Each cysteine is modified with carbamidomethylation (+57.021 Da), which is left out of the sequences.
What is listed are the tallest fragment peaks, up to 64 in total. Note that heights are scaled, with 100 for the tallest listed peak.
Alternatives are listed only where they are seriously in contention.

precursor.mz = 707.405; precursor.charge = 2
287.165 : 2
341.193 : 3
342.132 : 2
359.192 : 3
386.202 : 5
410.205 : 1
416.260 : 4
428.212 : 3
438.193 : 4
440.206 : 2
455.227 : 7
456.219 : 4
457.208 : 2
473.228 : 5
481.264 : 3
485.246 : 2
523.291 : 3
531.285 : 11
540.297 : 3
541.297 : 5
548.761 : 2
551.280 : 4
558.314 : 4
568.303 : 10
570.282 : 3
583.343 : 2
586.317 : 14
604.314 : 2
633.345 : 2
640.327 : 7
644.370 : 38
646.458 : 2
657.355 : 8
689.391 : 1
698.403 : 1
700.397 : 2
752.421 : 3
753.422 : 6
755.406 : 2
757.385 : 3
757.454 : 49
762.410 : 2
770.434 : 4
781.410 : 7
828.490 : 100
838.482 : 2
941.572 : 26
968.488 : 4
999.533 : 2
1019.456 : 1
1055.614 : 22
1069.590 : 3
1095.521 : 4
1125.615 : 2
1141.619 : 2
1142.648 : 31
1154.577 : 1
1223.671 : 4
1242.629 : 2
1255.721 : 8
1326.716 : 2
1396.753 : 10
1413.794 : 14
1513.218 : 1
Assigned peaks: b4+ (359.192), internal SNLA (386.202), y4+ (416.260), b5-H2O+ (455.227), b5+ (473.228), y5+ (531.285), b6-H2O+ (568.303), b6+ (586.317), b7-NH3+ (640.327), y6+ (644.370), b7+ (657.355), precursor-H2O++ (698.403), b8-H2O+ (752.421), y7+ (757.454), b8+ (770.434), y8+ (828.490), y9+ (941.572), y10+ (1055.614), b11+ (1069.590), y11-NH3+ (1125.615), y11+ (1142.648), y12+ (1255.721), precursor+ (1413.794)
Ranked matches:
  ASISNLAIIDAVAR: 99%
Monoisotopic mass: 1412.7987 Da
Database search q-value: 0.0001
From protein: S-adenosyl-L-methionine-dependent methyltransferase (PDIGIT_LOCUS75, A0A9W4U170)
Protein positions: 111-124
Protein's organism: Periconia digitata
Neutral mass: 1412.795 Da

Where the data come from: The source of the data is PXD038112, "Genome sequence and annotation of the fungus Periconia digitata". The sample under study is from Periconia digitata. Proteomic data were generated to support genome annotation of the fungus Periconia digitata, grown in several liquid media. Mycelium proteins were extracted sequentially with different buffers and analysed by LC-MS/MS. Experimental condition: strain: Y3 (CNCM I-4278); material: mycelium. Proteins were digested with trypsin. Spectra from timsTOF Pro.